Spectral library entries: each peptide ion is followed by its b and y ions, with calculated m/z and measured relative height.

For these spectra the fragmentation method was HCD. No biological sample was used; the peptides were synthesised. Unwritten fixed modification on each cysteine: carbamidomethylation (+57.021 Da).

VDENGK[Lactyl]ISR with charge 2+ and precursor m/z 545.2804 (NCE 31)
(175.119 35) (y1)
(215.103 100) (b2)
(262.151 74) (y2)
(288.179 1) (y4++)
(316.690 1) (y5++)
(344.145 13) (b3)
(373.711 1) (y6++)
(375.235 58) (y3)
(458.188 2) (b4)
(458.225 1) (b8++)
(515.210 3) (b5)
(575.351 15) (y4)
(632.373 49) (y5)
(715.326 1) (b6)
(746.416 31) (y6)
(875.458 23) (y7)
(990.485 19) (y8)

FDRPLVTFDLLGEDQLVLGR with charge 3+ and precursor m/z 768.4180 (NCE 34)
(175.119 37) (y1)
(232.140 29) (y2)
(263.103 12) (b2)
(345.224 34) (y3)
(419.204 9) (b3)
(444.293 21) (y4)
(557.377 14) (y5)
(685.436 25) (y6)
(728.409 25) (b6)
(800.462 24) (y7)
(829.457 18) (b7)
(929.505 18) (y8)
(986.527 100) (y9)
(1091.552 80) (b9)
(1099.611 25) (y10)
(1204.636 33) (b10)
(1317.720 5) (b11)

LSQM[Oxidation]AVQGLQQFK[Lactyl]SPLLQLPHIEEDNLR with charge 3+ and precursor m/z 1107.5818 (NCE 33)
(175.119 9) (y1)
(201.123 3) (b2)
(288.203 3) (y2)
(329.182 7) (b3)
(402.246 18) (y3)
(476.217 8) (b4)
(513.254 5) (y8++)
(517.273 8) (y4)
(547.254 9) (b5)
(561.781 11) (y9++)
(618.323 5) (y10++)
(646.315 16) (y5)
(646.323 16) (b6)
(682.352 1) (y11++)
(738.894 3) (y12++)
(774.381 4) (b7)
(774.398 4) (b13++)
(775.358 16) (y6)
(831.403 5) (b8)
(843.962 11) (y14++)
(887.478 7) (y15++)
(888.442 13) (y7)
(944.487 3) (b9)
(987.536 3) (y16++)
(1025.501 8) (y8)
(1061.071 4) (y17++)
(1072.546 3) (b10)
(1122.554 100) (y9)
(1189.129 2) (y19++)
(1235.638 21) (y10)
(1274.182 6) (y21++)
(1338.211 4) (y22++)
(1338.215 4) (b23++)
(1347.673 5) (b12)
(1363.696 13) (y11)
(1387.745 2) (y23++)
(1476.781 10) (y12)
(1573.813 2) (b27++)
(1589.865 3) (y13)
(1686.917 21) (y14)
(1773.949 12) (y15)
(1974.065 3) (y16)

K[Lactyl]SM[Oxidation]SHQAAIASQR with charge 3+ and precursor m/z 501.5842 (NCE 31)
(175.119 59) (y1)
(288.155 17) (b2)
(303.178 9) (y2)
(323.188 9) (y6++)
(330.145 11) (b5++)
(390.210 28) (y3)
(394.174 38) (b6++)
(429.692 11) (b7++)
(461.247 100) (y4)
(465.211 18) (b8++)
(491.265 18) (y9++)
(521.753 13) (b9++)
(522.223 1) (b4)
(534.781 4) (y10++)
(574.331 44) (y5)
(608.299 15) (y11++)
(645.368 36) (y6)
(651.815 24) (y12++)
(659.282 26) (b5)
(716.405 46) (y7)
(844.464 23) (y8)
(858.377 4) (b7)
(929.415 28) (b8)
(1068.554 2) (y10)